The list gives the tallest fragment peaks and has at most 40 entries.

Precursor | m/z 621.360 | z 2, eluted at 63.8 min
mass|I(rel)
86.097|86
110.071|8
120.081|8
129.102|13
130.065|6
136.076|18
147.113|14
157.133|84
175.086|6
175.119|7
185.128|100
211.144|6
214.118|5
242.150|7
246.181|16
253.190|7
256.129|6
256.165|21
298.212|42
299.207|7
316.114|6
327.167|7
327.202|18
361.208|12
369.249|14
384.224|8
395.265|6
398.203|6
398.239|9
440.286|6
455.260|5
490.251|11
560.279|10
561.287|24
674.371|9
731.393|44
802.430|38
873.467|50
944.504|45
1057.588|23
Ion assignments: 86.097 [Imm-L/I], 129.102 [y1-18], 147.113 [y1], 157.133 [a2], 185.128 [b2], 214.118 [internal AAA], 242.150 [internal AGI], 246.181 [y2], 256.165 [internal LAA], 298.212 [b3], 316.114 [internal AEN(deam)], 327.202 [internal LAAA], 361.208 [y3], 369.249 [b4], 440.286 [b5], 490.251 [y4], 561.287 [y5], 674.371 [y6], 731.393 [y7], 802.430 [y8], 873.467 [y9], 944.504 [y10], 1057.588 [y11]
Matches:
- AILAAAGIAEN(deam)VK (confident, 99%)
Mods: deamidation on N11
Chemical formula: C55H96N14O18
Monoisotopic mass: 1240.7027 Da
Cleavages seen: 11 of 12
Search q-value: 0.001

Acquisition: Proteolysis was carried out with trypsin. Instrument and fragmentation method: Q Exactive HF, HCD.